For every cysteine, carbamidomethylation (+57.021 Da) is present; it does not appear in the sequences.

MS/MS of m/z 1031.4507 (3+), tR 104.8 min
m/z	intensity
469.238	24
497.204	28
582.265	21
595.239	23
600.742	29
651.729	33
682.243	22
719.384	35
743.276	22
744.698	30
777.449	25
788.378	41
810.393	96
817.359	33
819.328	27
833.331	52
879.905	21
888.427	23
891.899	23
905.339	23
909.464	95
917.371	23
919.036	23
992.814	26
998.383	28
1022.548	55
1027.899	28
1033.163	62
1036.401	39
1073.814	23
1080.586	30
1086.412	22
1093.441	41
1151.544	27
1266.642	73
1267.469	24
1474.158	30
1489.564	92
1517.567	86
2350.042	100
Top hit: HDTGCTAGGGADNM[Oxidation]GVFYDAGLVFETNTAK 60%
Observed mass: 3091.330 Da
Ions assigned: int. FYDA 497.204; b7 743.276; y14++ 788.378; y7 810.393; b18-H2O++ 905.339; y8 909.464; b20-H2O++ 998.383; y9 1022.548; a16 1489.564; b16 1517.567; y23 2350.042

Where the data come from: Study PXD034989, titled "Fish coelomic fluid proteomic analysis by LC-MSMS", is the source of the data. Digestion: trypsin. The instrument in this experiment was timsTOF Pro.